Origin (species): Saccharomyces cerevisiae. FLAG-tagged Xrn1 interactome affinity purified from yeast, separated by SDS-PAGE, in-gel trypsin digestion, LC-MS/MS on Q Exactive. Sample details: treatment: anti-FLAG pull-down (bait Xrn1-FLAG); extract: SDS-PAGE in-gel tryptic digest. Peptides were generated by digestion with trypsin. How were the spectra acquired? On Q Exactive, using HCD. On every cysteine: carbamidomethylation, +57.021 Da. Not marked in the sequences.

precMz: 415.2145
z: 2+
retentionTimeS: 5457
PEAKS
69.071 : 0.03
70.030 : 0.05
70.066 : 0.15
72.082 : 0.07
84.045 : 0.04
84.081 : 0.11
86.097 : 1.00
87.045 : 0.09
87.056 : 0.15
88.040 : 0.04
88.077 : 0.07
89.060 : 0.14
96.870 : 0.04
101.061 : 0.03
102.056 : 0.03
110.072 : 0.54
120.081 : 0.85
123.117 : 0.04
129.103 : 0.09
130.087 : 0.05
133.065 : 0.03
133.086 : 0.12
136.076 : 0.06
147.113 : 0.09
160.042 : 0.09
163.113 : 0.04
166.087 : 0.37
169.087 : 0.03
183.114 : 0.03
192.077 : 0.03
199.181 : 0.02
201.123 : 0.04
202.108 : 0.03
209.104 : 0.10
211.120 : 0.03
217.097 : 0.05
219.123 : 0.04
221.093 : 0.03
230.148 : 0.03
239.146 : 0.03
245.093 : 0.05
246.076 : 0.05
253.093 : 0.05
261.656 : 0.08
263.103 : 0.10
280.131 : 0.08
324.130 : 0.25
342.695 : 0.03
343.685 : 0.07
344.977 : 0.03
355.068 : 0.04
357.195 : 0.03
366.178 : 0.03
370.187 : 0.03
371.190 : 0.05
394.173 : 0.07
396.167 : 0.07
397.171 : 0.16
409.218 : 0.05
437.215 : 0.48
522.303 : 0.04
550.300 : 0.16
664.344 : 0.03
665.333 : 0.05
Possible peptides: {"AHDLLNF": 0.90}
Modified residues: none
Monoisotopic mass: 828.4130 Da
Share of listed intensity explained: 62%
Bonds covered: 5 of 6
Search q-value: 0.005
Organism: Saccharomyces cerevisiae
Order taken from the database: A1-H2
Interpreted peaks: 86.10: immonium L/I | 87.06: immonium N | 88.04: immonium D | 110.07: immonium H | 120.08: immonium F | 166.09: y1 | 209.10: b2 | 253.09: internal HD | 263.10: y2-NH3 | 280.13: y2 | 324.13: b3 | 366.18: internal HDL | 409.22: a4 | 437.22: b4 | 522.30: a5 | 550.30: b5 | 664.34: b6